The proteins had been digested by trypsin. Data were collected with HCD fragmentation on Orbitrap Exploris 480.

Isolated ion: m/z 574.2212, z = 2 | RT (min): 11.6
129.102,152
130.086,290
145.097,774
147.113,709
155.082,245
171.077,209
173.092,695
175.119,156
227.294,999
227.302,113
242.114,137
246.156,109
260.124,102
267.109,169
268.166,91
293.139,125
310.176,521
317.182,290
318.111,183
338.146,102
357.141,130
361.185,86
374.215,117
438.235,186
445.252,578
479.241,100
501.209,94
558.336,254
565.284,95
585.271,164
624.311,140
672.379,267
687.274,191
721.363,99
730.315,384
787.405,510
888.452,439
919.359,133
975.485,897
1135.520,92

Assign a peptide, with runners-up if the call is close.
HEAYGEC(triox)YK - 90%

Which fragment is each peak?
y1-H2O (129.102); y1-NH3 (130.086); y1 (147.113); b2 (267.109); y2 (310.176); b3 (338.146); b4 (501.209); b6 (687.274)

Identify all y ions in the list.
y1 and y2.

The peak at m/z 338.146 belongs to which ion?
The m/z 338.146 peak is b3, meaning the first 3 residues (HEA), charge 1+.

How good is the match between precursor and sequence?
The m/z should be 574.2217 in theory, so the error is -0.8 ppm.